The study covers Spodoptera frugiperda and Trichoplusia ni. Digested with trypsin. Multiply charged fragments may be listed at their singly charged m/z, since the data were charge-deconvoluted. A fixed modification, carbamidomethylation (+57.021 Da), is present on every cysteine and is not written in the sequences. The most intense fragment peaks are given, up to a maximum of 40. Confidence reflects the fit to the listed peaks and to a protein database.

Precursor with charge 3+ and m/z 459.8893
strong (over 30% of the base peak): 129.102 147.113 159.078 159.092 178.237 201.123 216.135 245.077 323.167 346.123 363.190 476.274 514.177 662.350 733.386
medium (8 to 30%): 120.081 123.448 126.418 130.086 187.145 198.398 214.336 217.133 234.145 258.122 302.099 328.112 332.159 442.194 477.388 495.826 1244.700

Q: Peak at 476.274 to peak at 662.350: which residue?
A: The gap comes to 186.076. The residue that fits is tryptophan (W), residue mass 186.079.

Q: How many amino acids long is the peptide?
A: 12 residues.

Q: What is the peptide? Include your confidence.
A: DADETIAWISEK 0.98

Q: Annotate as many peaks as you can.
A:
mz,ion
129.102,y1-18
130.086,y1-17
147.113,y1
159.078,a2
159.092,imm W
201.123,int IS
245.077,int DE
258.122,int AW
302.099,b3
323.167,y5-17^2+
328.112,int DET-18
346.123,int DET
363.190,y3
476.274,y4
514.177,b5-18
662.350,y5
733.386,y6

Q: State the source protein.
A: Spectrin alpha chain isoform X1 (LOC118262349, A0A9R0DVP7, Spodoptera frugiperda), residues 267 to 278 (not unique: other genes encoding it, 1).

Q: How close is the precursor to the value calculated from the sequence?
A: Taking 459.8893 as the calculated m/z, the error equals +0.1 ppm.

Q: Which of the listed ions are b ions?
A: b3.